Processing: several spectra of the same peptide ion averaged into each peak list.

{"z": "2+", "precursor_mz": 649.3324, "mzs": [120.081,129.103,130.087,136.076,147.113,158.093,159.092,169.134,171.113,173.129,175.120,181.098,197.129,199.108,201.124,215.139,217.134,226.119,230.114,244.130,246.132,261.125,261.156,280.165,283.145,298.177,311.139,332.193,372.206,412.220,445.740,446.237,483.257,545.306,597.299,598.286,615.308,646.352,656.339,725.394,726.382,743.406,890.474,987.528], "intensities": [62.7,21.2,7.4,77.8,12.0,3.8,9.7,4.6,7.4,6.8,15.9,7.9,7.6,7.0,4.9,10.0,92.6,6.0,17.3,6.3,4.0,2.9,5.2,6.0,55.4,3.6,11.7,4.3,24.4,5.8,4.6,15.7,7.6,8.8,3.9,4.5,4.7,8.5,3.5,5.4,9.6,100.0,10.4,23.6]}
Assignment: FYPFPTVNANK (prob. 0.99)
Modifications: none | Molecular formula: C63H88N14O16 | Stretches of unproven order: F1-Y2
Fragment annotation:
mz,ion
120.081,immonium F
129.103,y1-H2O
130.087,y1-NH3
136.076,immonium Y
147.113,y1
171.113,PT-CO internal
173.129,TV-CO internal
181.098,PT-H2O internal
199.108,PT internal
201.124,TV internal
244.130,y2-NH3
261.125,YP internal
261.156,y2
280.165,PTV-H2O internal
283.145,a2
298.177,PTV internal
311.139,b2
332.193,y3
372.206,y7++
412.220,PTVN internal
445.740,y8++
446.237,y4
483.257,PTVNA internal
545.306,y5
597.299,PTVNAN internal
646.352,y6
656.339,PFPTVN internal
725.394,y7-H2O
726.382,y7-NH3
743.406,y7
890.474,y8
987.528,y9

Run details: The biological material was derived from Escherichia coli. Peptide fragmentation: HCD.